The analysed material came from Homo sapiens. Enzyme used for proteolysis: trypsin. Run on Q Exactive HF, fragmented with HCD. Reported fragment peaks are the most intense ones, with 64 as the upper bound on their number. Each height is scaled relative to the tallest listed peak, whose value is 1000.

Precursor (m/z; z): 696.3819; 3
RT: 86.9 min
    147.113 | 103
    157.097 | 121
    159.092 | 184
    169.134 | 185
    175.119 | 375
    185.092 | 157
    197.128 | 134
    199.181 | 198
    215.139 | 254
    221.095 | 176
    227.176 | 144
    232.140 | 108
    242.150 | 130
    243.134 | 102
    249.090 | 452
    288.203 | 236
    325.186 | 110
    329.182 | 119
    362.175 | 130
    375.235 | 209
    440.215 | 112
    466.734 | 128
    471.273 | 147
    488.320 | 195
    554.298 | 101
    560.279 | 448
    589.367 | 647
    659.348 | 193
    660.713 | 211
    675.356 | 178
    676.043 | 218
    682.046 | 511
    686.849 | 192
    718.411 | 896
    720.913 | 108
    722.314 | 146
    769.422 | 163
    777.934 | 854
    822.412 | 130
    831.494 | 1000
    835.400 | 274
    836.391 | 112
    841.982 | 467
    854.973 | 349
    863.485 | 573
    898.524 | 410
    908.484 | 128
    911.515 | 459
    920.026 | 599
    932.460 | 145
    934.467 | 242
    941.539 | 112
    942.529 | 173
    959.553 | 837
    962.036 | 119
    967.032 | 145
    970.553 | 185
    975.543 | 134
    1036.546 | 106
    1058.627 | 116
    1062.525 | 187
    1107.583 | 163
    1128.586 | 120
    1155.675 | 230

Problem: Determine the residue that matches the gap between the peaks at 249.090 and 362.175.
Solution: Peak-to-peak difference 113.085; matches leucine or isoleucine (L/I), residue mass 113.084.

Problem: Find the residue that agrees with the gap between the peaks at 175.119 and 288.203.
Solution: The gap comes to 113.084. The residue that fits is leucine or isoleucine (L/I), residue mass 113.084.

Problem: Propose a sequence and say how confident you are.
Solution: M(ox)TLK(carb)NREPVQLETLSIR (prob. 90%)

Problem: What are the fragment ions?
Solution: y7 at 831.49; y6 at 718.41; y13++ at 777.93; y8 at 959.55; y5 at 589.37; y15++ at 920.03; y14++ at 863.49; y15-NH3++ at 911.52; b2 at 249.09; y1 at 175.12; y14-NH3++ at 854.97; int. TL at 215.14; y2 at 288.20; y10 at 1155.68; y3 at 375.24; y4 at 488.32; int. PV-CO at 169.13; y16++ at 970.55; a2 at 221.10; y8-NH3 at 942.53; y13-NH3++ at 769.42; b2-CH4SO at 185.09; y8-H2O++ at 471.27; b7 at 932.46; int. PV at 197.13; int. QL at 242.15; b3 at 362.18; b7++ at 466.73; b9 at 1128.59; y16-NH3++ at 962.04; y9 at 1058.63; y8-H2O at 941.54; int. PVQ at 325.19; y12++ at 720.91; int. LE at 243.13

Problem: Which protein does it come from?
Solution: Small nuclear ribonucleoprotein Sm D1 (SNRPD1, P62314), residues 45 to 61.

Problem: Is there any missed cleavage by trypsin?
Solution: 1, C-terminal to R6.